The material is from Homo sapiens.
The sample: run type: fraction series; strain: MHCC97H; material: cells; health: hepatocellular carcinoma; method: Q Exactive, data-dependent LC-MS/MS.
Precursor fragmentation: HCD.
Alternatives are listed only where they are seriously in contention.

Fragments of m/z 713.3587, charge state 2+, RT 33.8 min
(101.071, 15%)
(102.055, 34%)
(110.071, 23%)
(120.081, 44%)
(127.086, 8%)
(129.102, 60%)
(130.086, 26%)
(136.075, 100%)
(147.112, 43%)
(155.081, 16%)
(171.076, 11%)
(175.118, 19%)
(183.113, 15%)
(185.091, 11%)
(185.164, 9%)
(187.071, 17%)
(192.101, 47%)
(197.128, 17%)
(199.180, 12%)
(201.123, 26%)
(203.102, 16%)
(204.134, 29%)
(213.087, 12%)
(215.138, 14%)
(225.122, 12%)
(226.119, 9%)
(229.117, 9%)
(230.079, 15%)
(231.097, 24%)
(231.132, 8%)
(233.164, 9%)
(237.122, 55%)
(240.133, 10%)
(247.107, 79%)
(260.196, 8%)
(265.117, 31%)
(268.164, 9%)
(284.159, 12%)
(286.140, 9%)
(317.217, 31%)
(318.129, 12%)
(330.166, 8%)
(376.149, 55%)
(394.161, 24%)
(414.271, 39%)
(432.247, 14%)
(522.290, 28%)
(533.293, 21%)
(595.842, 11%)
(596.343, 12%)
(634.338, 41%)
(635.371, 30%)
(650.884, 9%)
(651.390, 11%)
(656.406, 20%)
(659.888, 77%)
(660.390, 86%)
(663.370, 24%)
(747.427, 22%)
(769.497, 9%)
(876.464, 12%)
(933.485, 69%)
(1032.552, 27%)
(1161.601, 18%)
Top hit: YTEVGEITTDLGK
Estimated probability: 99%
Alternative assignments: none close
Modified residues: none | Chemical formula: C62H100N14O24 | Calculated mass: 1424.7035 Da | Mass error: -0.5 ppm | Explained intensity: 59% | Cleavages seen: 11 of 12 | Organism: Homo sapiens | Neutral mass: 1424.703 Da
Annotation:
(101.071, 15%) unknown
(102.055, 34%) E immonium
(110.071, 23%) unknown
(120.081, 44%) unknown
(127.086, 8%) unknown
(129.102, 60%) y1-H2O
(130.086, 26%) y1-NH3
(136.075, 100%) Y immonium
(147.112, 43%) y1
(155.081, 16%) unknown
(171.076, 11%) unknown
(175.118, 19%) unknown
(183.113, 15%) unknown
(185.091, 11%) internal TT-H2O
(185.164, 9%) unknown
(187.071, 17%) internal GE
(192.101, 47%) unknown
(197.128, 17%) internal IT-H2O
(199.180, 12%) unknown
(201.123, 26%) internal EV-CO
(203.102, 16%) internal TT
(204.134, 29%) y2
(213.087, 12%) internal TE-H2O
(215.138, 14%) internal IT
(225.122, 12%) unknown
(226.119, 9%) unknown
(229.117, 9%) internal EV
(230.079, 15%) unknown
(231.097, 24%) internal TE
(231.132, 8%) unknown
(233.164, 9%) unknown
(237.122, 55%) a2
(240.133, 10%) unknown
(247.107, 79%) b2-H2O
(260.196, 8%) unknown
(265.117, 31%) b2
(268.164, 9%) unknown
(284.159, 12%) unknown
(286.140, 9%) internal EVG
(317.217, 31%) y3
(318.129, 12%) internal TTD
(330.166, 8%) internal TEV
(376.149, 55%) b3-H2O
(394.161, 24%) b3
(414.271, 39%) unknown
(432.247, 14%) y4
(522.290, 28%) unknown
(533.293, 21%) y5
(595.842, 11%) unknown
(596.343, 12%) unknown
(634.338, 41%) y6
(635.371, 30%) unknown
(650.884, 9%) unknown
(651.390, 11%) unknown
(656.406, 20%) unknown
(659.888, 77%) unknown
(660.390, 86%) unknown
(663.370, 24%) unknown
(747.427, 22%) y7
(769.497, 9%) unknown
(876.464, 12%) y8
(933.485, 69%) y9
(1032.552, 27%) y10
(1161.601, 18%) y11